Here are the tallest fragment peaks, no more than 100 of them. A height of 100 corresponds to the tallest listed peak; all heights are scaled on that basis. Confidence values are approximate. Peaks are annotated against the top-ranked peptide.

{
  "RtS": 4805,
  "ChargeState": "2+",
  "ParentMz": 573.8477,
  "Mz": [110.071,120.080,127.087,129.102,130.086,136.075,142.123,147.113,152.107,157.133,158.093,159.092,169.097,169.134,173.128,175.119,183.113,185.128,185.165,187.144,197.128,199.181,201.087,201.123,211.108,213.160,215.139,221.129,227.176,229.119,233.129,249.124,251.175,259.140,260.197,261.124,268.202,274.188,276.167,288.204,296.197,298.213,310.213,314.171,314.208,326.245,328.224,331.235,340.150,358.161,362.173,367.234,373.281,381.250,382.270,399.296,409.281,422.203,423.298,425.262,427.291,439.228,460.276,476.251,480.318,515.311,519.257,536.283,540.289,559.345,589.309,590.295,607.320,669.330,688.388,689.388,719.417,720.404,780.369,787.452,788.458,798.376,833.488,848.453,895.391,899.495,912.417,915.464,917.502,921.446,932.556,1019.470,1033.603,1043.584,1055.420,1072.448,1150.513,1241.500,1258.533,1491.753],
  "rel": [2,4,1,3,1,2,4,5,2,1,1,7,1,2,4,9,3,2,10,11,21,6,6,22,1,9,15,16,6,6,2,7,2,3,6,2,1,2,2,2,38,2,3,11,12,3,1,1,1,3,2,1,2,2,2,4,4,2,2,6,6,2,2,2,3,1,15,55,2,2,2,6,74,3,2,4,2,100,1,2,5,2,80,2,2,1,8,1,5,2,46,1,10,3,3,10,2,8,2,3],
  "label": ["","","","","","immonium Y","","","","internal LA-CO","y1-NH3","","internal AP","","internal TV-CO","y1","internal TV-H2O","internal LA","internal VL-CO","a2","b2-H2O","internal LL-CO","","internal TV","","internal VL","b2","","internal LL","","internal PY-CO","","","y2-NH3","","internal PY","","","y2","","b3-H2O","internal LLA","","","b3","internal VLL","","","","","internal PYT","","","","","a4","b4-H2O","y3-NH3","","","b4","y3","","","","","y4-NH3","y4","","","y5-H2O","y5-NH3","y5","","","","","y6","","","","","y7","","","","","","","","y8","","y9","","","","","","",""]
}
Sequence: LTVLLAPYTR
Reliability: 99%
Also possible: none in contention
Modifications: none | Precursor error: +0.0 ppm | Backbone bonds with an ion: 9 of 9 | Order not shown by the fragments: none
Likely also present: DLEVEVEALK, 2+, precursor 572.81. Ions: 147.11 = y1; 229.12 = b2; 260.20 = y2; 331.24 = y3; 358.16 = b3; 460.28 = y4; 559.35 = y5; 688.39 = y6; 787.45 = y7

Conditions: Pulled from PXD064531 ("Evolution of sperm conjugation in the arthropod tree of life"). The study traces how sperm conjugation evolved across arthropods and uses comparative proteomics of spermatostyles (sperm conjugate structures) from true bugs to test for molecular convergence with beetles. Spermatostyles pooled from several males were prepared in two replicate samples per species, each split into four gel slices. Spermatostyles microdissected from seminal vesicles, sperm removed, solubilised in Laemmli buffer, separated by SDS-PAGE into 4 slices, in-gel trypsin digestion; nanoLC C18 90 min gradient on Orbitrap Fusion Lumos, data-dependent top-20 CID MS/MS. The peptides result from digestion with trypsin. Spectra from Orbitrap Fusion Lumos.